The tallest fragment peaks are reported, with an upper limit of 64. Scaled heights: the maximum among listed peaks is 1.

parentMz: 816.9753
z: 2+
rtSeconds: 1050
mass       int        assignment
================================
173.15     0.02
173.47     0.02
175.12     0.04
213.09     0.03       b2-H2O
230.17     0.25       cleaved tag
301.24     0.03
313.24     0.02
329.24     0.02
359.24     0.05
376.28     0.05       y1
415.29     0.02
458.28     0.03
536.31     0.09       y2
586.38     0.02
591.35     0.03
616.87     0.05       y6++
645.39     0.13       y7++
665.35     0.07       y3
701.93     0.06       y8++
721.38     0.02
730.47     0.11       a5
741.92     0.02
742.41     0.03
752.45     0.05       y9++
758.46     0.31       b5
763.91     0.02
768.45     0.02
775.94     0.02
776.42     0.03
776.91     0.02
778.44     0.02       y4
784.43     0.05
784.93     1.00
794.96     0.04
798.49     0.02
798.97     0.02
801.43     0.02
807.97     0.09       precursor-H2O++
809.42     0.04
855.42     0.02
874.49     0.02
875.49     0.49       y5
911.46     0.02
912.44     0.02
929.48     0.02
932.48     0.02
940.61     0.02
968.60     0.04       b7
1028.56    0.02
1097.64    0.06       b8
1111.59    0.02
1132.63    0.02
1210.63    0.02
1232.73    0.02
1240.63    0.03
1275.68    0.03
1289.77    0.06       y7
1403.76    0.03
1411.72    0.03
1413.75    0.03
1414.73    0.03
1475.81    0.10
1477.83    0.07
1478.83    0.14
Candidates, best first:
1. [Acetyl]-STIGK[TMT6plex]PIEC[Carbamidomethyl]K[TMT6plex]	almost certain, 99%
Calculated mass: 1631.9322 Da; Precursor error: +2.3 ppm; Intensity explained: 45%; Bond coverage: 9 of 9; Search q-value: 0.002; Observed mass: 1631.936 Da; Stretches of unproven order: none

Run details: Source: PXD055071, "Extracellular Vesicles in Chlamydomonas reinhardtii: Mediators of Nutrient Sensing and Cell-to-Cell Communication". Organism of origin: Chlamydomonas reinhardtii. The protein sample was treated with trypsin for digestion. Data were collected with HCD fragmentation on Orbitrap Fusion.